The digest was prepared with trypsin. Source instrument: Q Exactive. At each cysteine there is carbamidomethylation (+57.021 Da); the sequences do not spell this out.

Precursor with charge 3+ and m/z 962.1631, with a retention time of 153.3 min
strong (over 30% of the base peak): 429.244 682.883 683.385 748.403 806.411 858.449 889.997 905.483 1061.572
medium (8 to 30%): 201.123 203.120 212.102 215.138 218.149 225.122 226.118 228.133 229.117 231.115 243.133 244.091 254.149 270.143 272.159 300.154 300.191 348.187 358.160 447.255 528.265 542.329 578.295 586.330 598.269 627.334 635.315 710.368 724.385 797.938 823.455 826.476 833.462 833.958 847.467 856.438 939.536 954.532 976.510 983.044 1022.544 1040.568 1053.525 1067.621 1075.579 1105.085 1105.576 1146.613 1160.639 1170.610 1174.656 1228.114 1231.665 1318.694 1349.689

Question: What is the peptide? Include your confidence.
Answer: VATVELNEPLEEELSGVVEVIGMVSNK
How sure: 99%

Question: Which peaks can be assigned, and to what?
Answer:
348.187  y(3)
447.255  y(4)
578.295  y(5)
635.315  y(6)
748.403  y(7)
847.467  y(8)
976.510  y(9)
1075.579  y(10)
1174.656  y(11)
1231.665  y(12)
1318.694  y(13)
272.159  b(3)
856.438  b(8)
429.244  y(4)-H2O
254.149  b(3)-H2O
710.368  b(7)-NH3
598.269  int. PLEEE

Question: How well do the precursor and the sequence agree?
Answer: Error -3.9 ppm vs. calculated m/z 962.1668.